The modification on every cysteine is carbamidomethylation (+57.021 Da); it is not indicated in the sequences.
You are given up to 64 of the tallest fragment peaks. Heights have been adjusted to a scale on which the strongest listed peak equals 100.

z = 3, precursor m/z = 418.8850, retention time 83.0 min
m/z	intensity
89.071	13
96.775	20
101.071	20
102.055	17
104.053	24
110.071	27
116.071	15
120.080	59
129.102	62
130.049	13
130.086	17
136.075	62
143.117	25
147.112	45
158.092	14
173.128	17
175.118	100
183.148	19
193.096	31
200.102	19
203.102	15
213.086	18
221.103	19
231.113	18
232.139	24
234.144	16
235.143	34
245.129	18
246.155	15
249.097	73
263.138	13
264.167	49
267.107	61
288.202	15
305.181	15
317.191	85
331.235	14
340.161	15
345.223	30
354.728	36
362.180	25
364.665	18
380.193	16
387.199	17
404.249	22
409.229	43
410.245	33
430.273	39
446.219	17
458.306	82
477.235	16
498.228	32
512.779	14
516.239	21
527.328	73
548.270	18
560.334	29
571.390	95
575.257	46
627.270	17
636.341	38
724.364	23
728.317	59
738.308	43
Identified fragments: 175.118 -> y1 +R, 246.155 -> y2 +A, 317.191 -> y3 +A, 430.273 -> y4 +L, 527.328 -> y5 +P, 264.167 -> y5^2, 512.779 -> y9^2, 387.199 -> b3 +TER, 516.239 -> b4 +E, 728.317 -> b6 +PD, 364.665 -> b6^2, 158.092 -> y1-NH3, 213.086 -> b2-H2O, 498.228 -> b4-H2O, 203.102 -> a2, 102.055 -> imm E
Proposed sequence: TEREPDPLAAR
Confidence in the match: almost certain, 99%
Elemental formula: C52H87N17O19
Share of listed intensity explained: 29%
Cleavages seen: 8 of 10
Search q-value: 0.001
Measured neutral mass: 1253.633 Da
Termini: one end was not made by the enzyme
Stretches of unproven order: T1-E2, P5-D6

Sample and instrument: Proteins extracted in 2% SDC with sonication, reduced, alkylated and digested twice with trypsin, desalted on C18 tips; label-free reverse-phase nanoLC (180 min gradient) on a Q Exactive Plus, positive mode, top-10 HCD. Sample conditions: organism: Synechococcus; treatment: cyanophage infection. Protein digestion was performed with trypsin. Fragmentation by HCD.